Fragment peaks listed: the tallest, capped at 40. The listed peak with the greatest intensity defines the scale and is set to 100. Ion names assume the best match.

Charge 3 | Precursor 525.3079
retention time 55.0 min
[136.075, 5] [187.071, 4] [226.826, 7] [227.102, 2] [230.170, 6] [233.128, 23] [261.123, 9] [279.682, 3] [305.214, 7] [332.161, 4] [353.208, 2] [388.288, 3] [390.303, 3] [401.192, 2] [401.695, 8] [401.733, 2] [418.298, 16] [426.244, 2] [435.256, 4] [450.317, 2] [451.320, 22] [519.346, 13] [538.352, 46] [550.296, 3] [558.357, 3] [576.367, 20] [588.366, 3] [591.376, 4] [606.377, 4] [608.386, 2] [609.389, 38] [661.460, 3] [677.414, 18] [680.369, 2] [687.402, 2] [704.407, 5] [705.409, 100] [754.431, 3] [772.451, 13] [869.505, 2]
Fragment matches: 136.075: Y immonium, 187.071: internal GE, 227.102: internal EP, 233.128: internal PY-CO, 261.123: internal PY, 305.214: cleaved tag, 332.161: internal PYA, 390.303: a_1, 418.298: b_1, 435.256: y_5++, 451.320: y_1, 519.346: b_2, 538.352: y_2, 558.357: b_3-H2O, 576.367: b_3, 591.376: y_3-H2O, 609.389: y_3, 677.414: a_4, 687.402: b_4-H2O, 705.409: b_4, 772.451: y_4, 869.505: y_5
Assignment: (+304.21)-LTGEPYASK(+304.21) - very high, 99%
Mods: a TMTpro tag on the N-terminus and a TMTpro tag on K9 | Chemical formula: C59[13C]14H118N12[15N]4O21 | Mass error: +0.6 ppm | Matched intensity: 85% | Bonds covered: 8 of 8 | Neutral mass: 1572.902 Da | Order not shown by the fragments: none

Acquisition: The proteins had been digested by trypsin. The instrument was Orbitrap Fusion Lumos.